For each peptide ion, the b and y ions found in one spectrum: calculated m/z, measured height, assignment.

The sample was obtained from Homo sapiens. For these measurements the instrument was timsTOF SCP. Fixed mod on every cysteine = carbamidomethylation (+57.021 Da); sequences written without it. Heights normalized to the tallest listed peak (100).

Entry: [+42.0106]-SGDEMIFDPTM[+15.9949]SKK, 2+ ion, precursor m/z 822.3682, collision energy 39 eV
(707.376,100.0) y6
(675.265,93.8) b6
(1082.555,92.7) y9
(431.141,64.6) b4
(969.471,61.5) y8
(562.181,59.4) b5

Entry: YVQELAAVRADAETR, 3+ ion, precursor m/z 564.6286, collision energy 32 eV
(651.344,100.0) y12^2
(476.246,72.1) y4
(715.373,56.2) y13^2
(764.908,47.6) y14^2
(530.281,42.3) y10^2
(759.383,40.9) b14^2
(263.139,40.4) b2
(586.823,37.0) y11^2
(818.411,35.6) y7

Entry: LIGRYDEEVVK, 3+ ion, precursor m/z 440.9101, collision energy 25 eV
(604.320,100.0) y10^2
(547.777,78.1) y9^2
(519.267,51.8) y8^2
(718.362,38.3) y6
(474.292,36.3) y4
(976.473,31.8) b8
(881.425,21.4) y7
(345.250,15.4) y3

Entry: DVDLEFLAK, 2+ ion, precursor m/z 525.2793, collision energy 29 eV
(607.345,100.0) y5
(835.456,89.4) y7
(331.234,42.4) y3
(330.130,36.6) b3
(215.103,32.3) b2
(719.325,23.0) b6
(572.256,22.2) b5
(478.302,21.0) y4
(218.150,20.5) y2
(720.429,19.7) y6
(443.214,16.4) b4
(934.524,12.4) y8